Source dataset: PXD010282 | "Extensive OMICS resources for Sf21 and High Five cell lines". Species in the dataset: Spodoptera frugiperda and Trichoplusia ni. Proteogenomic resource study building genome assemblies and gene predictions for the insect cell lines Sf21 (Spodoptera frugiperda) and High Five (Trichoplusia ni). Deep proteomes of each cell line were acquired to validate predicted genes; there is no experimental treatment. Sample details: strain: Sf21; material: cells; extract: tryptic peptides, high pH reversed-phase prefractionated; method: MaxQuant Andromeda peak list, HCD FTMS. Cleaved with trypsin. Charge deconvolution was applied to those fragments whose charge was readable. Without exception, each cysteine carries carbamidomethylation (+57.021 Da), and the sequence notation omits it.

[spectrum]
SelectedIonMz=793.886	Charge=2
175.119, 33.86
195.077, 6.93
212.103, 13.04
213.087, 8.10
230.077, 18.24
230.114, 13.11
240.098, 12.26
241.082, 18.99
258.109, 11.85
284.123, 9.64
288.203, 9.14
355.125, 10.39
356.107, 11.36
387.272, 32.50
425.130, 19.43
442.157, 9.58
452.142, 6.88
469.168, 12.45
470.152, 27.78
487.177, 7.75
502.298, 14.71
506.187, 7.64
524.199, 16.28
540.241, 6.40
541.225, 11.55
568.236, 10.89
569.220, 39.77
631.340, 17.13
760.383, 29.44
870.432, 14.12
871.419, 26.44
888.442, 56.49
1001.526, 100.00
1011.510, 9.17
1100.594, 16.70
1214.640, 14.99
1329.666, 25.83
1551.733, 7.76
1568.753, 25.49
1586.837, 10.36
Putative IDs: {"QEDNVIQEEDVIR": "99%"}
PTMs: none
Formula: C65H107N19O27
Calculated mass: 1585.7584 Da
Intensity explained: 78%
Bond coverage: 11 of 12
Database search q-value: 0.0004
Precursor neutral mass: 1585.757 Da
Order not shown by the fragments: Q1-E2
Matched peaks: 175.119 [y1], 288.203 [y2], 387.272 [y3], 502.298 [y4], 631.340 [y5], 760.383 [y6], 888.442 [y7], 1001.526 [y8], 1100.594 [y9], 1214.640 [y10], 1329.666 [y11], 258.109 [b2], 487.177 [b4], 870.432 [y7-H2O], 871.419 [y7-NH3], 240.098 [b2-H2O], 241.082 [b2-NH3], 355.125 [b3-H2O], 356.107 [b3-NH3], 469.168 [b4-H2O], 470.152 [b4-NH3], 568.236 [b5-H2O], 569.220 [b5-NH3], 230.114 [a2], 230.077 [internal DN]